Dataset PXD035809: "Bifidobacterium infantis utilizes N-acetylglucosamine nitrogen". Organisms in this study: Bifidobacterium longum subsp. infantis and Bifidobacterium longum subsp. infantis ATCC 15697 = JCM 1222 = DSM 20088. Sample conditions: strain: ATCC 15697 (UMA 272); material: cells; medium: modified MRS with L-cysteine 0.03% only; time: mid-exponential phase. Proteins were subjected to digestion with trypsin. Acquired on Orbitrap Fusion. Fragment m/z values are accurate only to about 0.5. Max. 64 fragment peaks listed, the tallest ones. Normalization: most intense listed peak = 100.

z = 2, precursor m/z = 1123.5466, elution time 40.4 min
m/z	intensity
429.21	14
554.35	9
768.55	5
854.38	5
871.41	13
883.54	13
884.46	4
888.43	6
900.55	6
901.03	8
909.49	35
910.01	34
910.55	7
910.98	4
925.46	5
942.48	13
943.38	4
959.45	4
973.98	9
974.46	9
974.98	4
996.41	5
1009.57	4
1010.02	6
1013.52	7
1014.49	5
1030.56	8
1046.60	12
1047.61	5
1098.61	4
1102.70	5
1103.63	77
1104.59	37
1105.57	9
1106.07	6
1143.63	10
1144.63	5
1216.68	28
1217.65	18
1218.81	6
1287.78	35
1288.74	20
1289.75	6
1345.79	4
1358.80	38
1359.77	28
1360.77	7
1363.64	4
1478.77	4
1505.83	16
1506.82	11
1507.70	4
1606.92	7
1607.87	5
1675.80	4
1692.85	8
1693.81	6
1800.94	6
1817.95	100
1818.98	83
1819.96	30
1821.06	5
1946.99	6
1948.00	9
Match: NNAEPNTFAALGYDTIYMLK
Estimated probability: 0.70
Competing matches: NNAEPNTFAALGYDTIYMIK, 0.30
Mass alone cannot separate the I and L versions.
Neutral mass: 2245.079 Da
Annotated peaks, assuming the first: {"b4": 429.21, "y4": 554.35, "y6": 768.55, "b8-NH3": 871.41, "y7": 883.54, "y7 iso1": 884.46, "b8": 888.43, "y16-H2O 2+": 900.55, "y16 2+": 909.49, "b9-NH3": 942.48, "b9-NH3 iso1": 943.38, "b9": 959.45, "y17 2+": 974.46, "y18 2+": 1009.57, "b10-NH3": 1013.52, "b10-NH3 iso1": 1014.49, "b10": 1030.56, "y8": 1046.60, "y8 iso1": 1047.61, "y9": 1103.63, "y9 iso1": 1104.59, "b11": 1143.63, "b11 iso1": 1144.63, "y10": 1216.68, "y10 iso1": 1217.65, "y11": 1287.78, "y11 iso1": 1288.74, "b13-H2O": 1345.79, "y12": 1358.80, "y12 iso1": 1359.77, "b13": 1363.64, "b14": 1478.77, "y13": 1505.83, "y13 iso1": 1506.82, "y14": 1606.92, "y14 iso1": 1607.87, "b16-NH3": 1675.80, "b16": 1692.85, "b16 iso1": 1693.81, "y16-NH3": 1800.94, "y16": 1817.95, "y16 iso1": 1818.98, "y17": 1946.99, "y17 iso1": 1948.00}